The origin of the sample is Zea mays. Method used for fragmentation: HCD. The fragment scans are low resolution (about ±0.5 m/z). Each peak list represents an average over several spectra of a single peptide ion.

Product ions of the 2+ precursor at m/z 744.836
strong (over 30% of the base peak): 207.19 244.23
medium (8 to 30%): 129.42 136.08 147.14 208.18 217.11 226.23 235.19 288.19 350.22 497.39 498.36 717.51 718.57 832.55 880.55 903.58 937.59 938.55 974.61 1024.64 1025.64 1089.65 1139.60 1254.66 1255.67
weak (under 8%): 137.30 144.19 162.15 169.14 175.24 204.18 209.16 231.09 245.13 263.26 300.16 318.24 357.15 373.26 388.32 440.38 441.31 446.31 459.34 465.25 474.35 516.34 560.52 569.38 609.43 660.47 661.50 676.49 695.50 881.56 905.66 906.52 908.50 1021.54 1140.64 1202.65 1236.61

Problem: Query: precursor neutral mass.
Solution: 1487.657 Da, obtained as 2 × (m/z − 1.00728).

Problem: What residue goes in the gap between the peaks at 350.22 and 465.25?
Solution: The step is 115.03; aspartate (D) has residue mass 115.03 and matches it.

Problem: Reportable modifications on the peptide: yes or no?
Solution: Nope.

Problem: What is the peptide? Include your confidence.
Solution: SFDDSGYGYGPVPK (confidence 0.99)

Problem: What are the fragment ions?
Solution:
a2 207.19
y2 244.23
y7 717.51
y12 1254.66
y9 937.59
y5 497.39
b2 235.19
y10 1024.64
y12 iso1 1255.67
b2-H2O 217.11
y11 1139.60
Y immonium 136.08
y8 880.55
y9 iso1 938.55
y2-H2O 226.23
b3 350.22
y5 iso1 498.36
y1 147.14
y10 iso1 1025.64
y7 iso1 718.57
y6 660.47
y11 iso1 1140.64
y4 440.38
y8 iso1 881.56
b4 465.25
y12-H2O 1236.61
b6 609.43
a10 1021.54

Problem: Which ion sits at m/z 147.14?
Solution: m/z 147.14 represents y1, namely the last residue (K), charge 1+.

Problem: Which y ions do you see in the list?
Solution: y1, y2, y4, y5, y6, y7, y8, y9, y10, y11 and y12.

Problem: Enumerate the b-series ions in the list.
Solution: b2, b3, b4 and b6.